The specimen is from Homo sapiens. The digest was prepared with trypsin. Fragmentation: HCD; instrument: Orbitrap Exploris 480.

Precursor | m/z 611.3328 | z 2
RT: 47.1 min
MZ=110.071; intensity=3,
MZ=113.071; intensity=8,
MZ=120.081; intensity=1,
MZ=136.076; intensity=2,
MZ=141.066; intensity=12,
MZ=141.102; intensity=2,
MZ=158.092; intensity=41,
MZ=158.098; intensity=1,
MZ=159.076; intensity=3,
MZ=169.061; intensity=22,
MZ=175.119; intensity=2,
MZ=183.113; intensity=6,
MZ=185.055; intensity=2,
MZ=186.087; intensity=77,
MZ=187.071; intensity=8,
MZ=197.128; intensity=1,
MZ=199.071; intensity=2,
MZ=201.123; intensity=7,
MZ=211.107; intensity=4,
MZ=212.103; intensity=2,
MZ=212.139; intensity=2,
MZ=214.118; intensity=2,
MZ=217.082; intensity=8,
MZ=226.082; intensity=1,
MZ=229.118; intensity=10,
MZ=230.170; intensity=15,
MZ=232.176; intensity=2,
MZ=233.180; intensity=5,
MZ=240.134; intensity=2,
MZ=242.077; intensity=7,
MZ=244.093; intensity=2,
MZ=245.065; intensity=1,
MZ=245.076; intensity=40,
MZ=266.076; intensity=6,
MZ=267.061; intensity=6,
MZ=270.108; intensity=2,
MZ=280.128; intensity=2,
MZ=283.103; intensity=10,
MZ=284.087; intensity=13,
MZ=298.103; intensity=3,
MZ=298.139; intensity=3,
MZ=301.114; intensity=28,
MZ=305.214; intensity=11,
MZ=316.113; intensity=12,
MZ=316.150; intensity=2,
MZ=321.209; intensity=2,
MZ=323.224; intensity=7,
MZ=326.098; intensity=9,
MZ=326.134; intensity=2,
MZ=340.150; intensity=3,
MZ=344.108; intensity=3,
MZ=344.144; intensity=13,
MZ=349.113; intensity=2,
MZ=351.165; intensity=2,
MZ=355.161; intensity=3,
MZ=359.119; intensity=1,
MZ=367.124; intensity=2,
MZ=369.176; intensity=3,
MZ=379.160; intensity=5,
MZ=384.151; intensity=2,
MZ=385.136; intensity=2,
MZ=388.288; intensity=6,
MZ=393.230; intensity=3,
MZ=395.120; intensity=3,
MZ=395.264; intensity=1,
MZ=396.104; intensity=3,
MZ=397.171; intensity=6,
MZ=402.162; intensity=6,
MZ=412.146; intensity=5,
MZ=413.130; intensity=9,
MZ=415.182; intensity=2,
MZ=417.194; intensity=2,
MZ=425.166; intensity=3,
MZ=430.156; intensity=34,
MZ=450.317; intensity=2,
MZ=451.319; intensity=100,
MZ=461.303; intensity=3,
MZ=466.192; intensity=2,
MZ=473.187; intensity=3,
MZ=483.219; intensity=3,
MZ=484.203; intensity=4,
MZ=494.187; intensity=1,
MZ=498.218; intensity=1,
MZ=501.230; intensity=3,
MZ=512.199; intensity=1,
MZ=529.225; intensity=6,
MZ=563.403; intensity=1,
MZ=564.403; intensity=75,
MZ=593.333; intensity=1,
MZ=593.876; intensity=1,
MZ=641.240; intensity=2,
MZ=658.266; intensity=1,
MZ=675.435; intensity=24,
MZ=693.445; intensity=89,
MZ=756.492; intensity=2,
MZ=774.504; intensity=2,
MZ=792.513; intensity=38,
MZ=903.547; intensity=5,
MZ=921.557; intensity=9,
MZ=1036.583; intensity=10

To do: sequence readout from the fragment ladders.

For precursor m/z 611.3328 and charge 2+: neutral mass 1220.651 Da.

y series, C-terminal end first, starting from the mass of water plus a proton (19.018):
y1 451.319: +432.301 = K(+304.21)
y2 564.403: +113.084 = L/I
y3 693.445: +129.042 = E
y4 792.513: +99.068 = V
y5 921.557: +129.044 = E
y6 1036.583: +115.026 = D
Remaining mass between the last y ion and MH+: 185.08 = a gap that fits A + N, or G + Q (order open)

With a proton (1.007) as the starting point, the b ladder from the N-terminus reads:
b2 186.087: +185.080 = a gap that fits A + N, or G + Q (order open)
b3 301.114: +115.027 = D
b4 430.156: +129.042 = E
b5 529.225: +99.069 = V
b6 658.266: +129.041 = E
Final b -> MH+ less water: 545.38 = a gap that fits K(+304.21) + L/I (order open)

Sequence with mass gaps: [gap 185.080]DEVELK(tmtpro). Read L as L or I.

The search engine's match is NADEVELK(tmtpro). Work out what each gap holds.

185.080 = NA (calculated 185.080)
Its calculated mass is 1220.657 Da, and the precursor gives 1220.651.

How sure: very high, 99%
Peak annotations: a2 = 158.092 | int(AD-CO) = 159.076 | b2-NH3 = 169.061 | b2 = 186.087 | int(AD) = 187.071 | int(EV-CO) = 201.123 | int(EV-H2O) = 211.107 | int(DE-CO) = 217.082 | int(EV) = 229.118 | int(DE) = 245.076 | b3-H2O = 283.103 | b3-NH3 = 284.087 | int(ADE-H2O) = 298.103 | b3 = 301.114 | whole tag = 305.214 | int(ADE) = 316.113 | int(DEV-H2O) = 326.134 | int(DEV) = 344.144 | a4 = 402.162 | b4-H2O = 412.146 | b4-NH3 = 413.130 | int(ADEV) = 415.182 | b4 = 430.156 | y1 = 451.319 | int(DEVE) = 473.187 | a5 = 501.230 | b5-NH3 = 512.199 | b5 = 529.225 | y2 = 564.403 | b6-NH3 = 641.240 | b6 = 658.266 | y3-H2O = 675.435 | y3 = 693.445 | y4-H2O = 774.504 | y4 = 792.513 | y5-H2O = 903.547 | y5 = 921.557 | y6 = 1036.583